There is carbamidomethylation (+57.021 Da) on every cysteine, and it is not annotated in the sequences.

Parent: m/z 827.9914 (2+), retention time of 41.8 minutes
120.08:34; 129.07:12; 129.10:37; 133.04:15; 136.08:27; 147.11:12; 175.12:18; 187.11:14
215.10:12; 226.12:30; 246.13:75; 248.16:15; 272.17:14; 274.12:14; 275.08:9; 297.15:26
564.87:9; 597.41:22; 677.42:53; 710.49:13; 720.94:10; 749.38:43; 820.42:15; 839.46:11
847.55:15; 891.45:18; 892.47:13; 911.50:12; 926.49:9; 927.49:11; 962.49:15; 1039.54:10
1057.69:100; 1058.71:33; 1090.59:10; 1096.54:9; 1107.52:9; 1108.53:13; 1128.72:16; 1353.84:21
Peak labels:
175.12	y(1)
187.11	a(2)
215.10	b(2)
272.17	y(2)
297.15	int. PQA
564.87	y(10)^2+
597.41	y(5)
677.42	y(12)^2+
710.49	y(6)
720.94	y(13)^2+
847.55	y(7)
1057.69	y(9)
1128.72	y(10)
1353.84	y(12)
Ranked matches:
  DVSPQAPIHIVIIPR, probability 0.90
Bond coverage: 9 of 14; Residues the ladder does not order: D1-V2, P4-Q5, P7-I8, V11-I13

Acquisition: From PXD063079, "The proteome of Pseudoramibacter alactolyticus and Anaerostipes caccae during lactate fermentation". The study covers Anaerostipes caccae and Pseudoramibacter alactolyticus. Proteomics of the chain-elongating bacteria Pseudoramibacter alactolyticus and Anaerostipes caccae grown on lactate with added acetate. For P. alactolyticus, the effect of leaving out acetate on the soluble proteome was also tested by comparing cultures grown on lactate with and without acetate. Conditions of this sample: material: cells; time: mid-exponential phase. Digestion protease: trypsin. Instrument: Q Exactive, HCD.